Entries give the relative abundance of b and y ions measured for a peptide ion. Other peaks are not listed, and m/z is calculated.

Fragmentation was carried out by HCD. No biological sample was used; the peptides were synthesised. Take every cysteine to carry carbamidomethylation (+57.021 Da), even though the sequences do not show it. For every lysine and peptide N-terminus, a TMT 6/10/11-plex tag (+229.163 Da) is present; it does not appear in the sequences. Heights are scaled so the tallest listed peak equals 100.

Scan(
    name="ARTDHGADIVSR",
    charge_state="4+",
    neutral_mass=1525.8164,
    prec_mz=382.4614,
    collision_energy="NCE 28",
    ms2=[
    (175.119, 24, "y1"),
    (181.113, 2, "y3^2"),
    (262.151, 40, "y2"),
    (270.819, 32, "b5^3"),
    (289.826, 14, "b6^3"),
    (301.207, 3, "b1"),
    (313.505, 3, "b7^3"),
    (337.195, 45, "b4^2"),
    (351.847, 26, "b8^3"),
    (361.219, 52, "y3"),
    (405.725, 10, "b5^2"),
    (434.235, 28, "b6^2"),
    (469.754, 13, "b7^2"),
    (474.303, 14, "y4"),
    (527.267, 100, "b8^2"),
    (583.809, 3, "b9^2"),
    (589.330, 14, "y5"),
    (660.367, 2, "y6"),
    (673.383, 6, "b4"),
    (717.389, 1, "y7")
]
)

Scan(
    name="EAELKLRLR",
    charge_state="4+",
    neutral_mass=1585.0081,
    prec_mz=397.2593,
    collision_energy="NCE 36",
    ms2=[
    (175.119, 51, "y1"),
    (279.198, 3, "y4^2"),
    (288.203, 23, "y2"),
    (305.554, 2, "y5^3"),
    (343.248, 57, "y6^3"),
    (359.213, 34, "b1"),
    (386.262, 17, "y7^3"),
    (409.941, 28, "y8^3"),
    (430.250, 63, "b2"),
    (433.611, 17, "b7^3"),
    (457.827, 5, "y5^2"),
    (515.321, 34, "b5^2"),
    (559.292, 100, "b3"),
    (571.863, 9, "b6^2"),
    (614.409, 15, "y8^2"),
    (672.377, 8, "b4")
]
)

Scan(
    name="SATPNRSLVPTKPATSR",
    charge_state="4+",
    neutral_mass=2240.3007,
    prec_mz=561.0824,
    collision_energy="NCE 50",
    ms2=[
    (175.119, 58, "y1"),
    (262.151, 11, "y2"),
    (266.148, 2, "y5^2"),
    (317.202, 28, "b1"),
    (363.199, 7, "y3"),
    (388.239, 57, "b2"),
    (428.746, 13, "b6^2"),
    (434.236, 7, "y4"),
    (444.777, 4, "y6^2"),
    (472.262, 15, "b7^2"),
    (489.287, 100, "b3"),
    (495.301, 6, "y7^2"),
    (528.804, 12, "b8^2"),
    (531.289, 45, "y5"),
    (543.827, 26, "y8^2"),
    (571.014, 2, "b12^3"),
    (578.338, 10, "b9^2"),
    (593.361, 3, "y9^2"),
    (603.365, 4, "b13^3"),
    (642.376, 1, "y16^3"),
    (677.388, 5, "b11^2"),
    (693.419, 1, "y11^2"),
    (700.383, 15, "b5"),
    (856.484, 3, "b6"),
    (943.516, 3, "b7"),
    (989.594, 3, "y7"),
    (1056.600, 3, "b8"),
    (1086.647, 19, "y8"),
    (1155.668, 4, "b9"),
    (1185.715, 3, "y9"),
    (1353.769, 2, "b11")
]
)

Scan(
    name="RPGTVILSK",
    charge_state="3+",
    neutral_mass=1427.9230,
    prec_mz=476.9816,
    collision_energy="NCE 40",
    ms2=[
    (193.639, 6, "b1^2"),
    (232.158, 1, "y2^2"),
    (270.676, 3, "b3^2"),
    (321.200, 23, "b4^2"),
    (370.734, 26, "b5^2"),
    (376.276, 36, "y1"),
    (386.271, 14, "b1"),
    (427.276, 25, "b6^2"),
    (445.300, 3, "y6^2"),
    (463.308, 100, "y2"),
    (483.324, 1, "b2"),
    (483.819, 11, "b7^2"),
    (522.337, 1, "y8^2"),
    (527.335, 4, "b8^2"),
    (540.346, 1, "b3"),
    (576.392, 73, "y3"),
    (641.393, 9, "b4"),
    (689.476, 23, "y4"),
    (740.462, 21, "b5"),
    (788.544, 3, "y5"),
    (853.546, 13, "b6"),
    (889.592, 1, "y6"),
    (966.630, 5, "b7"),
    (1043.666, 5, "y8"),
    (1053.662, 3, "b8")
]
)